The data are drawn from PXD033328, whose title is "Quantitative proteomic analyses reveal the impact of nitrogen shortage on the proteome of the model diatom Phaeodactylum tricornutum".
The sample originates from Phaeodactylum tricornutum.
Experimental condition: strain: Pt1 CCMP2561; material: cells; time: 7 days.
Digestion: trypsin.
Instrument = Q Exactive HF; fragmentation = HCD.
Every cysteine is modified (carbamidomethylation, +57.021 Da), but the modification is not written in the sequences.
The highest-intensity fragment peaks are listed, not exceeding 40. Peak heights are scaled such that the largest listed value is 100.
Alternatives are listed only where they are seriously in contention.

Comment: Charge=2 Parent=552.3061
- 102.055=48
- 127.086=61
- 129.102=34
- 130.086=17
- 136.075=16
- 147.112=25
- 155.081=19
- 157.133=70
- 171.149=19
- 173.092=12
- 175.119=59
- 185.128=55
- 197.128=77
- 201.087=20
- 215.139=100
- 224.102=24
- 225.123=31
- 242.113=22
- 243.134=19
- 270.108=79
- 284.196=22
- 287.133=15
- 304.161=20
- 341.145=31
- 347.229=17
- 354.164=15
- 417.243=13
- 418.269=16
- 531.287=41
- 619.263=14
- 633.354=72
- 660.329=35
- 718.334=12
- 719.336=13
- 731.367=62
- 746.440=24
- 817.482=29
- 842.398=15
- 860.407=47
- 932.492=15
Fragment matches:
m/z 129.102: y(1)-H2O
m/z 130.086: y(1)-NH3
m/z 147.112: y(1)
m/z 270.108: b(2)-NH3
m/z 287.133: b(2)
m/z 341.145: b(3)-NH3
m/z 347.229: y(3)
m/z 418.269: y(4)
m/z 633.354: y(6)
m/z 746.440: y(7)
m/z 817.482: y(8)
m/z 932.492: y(9)
Suggested sequence: K(carb)DALSQASLK (fairly confident, 85%)
Modifications: carbamylation on K1; Formula: C46H82N14O17; Monoisotopic mass: 1102.5982 Da; Precursor mass error: -0.5 ppm; Matched intensity: 28%; Backbone bonds with an ion: 7 of 9; Protein: Molecular chaperone DnaK (PTTT1_LOCUS3338, A0A8J9T522); Protein's organism: Phaeodactylum tricornutum; Observed mass: 1102.598 Da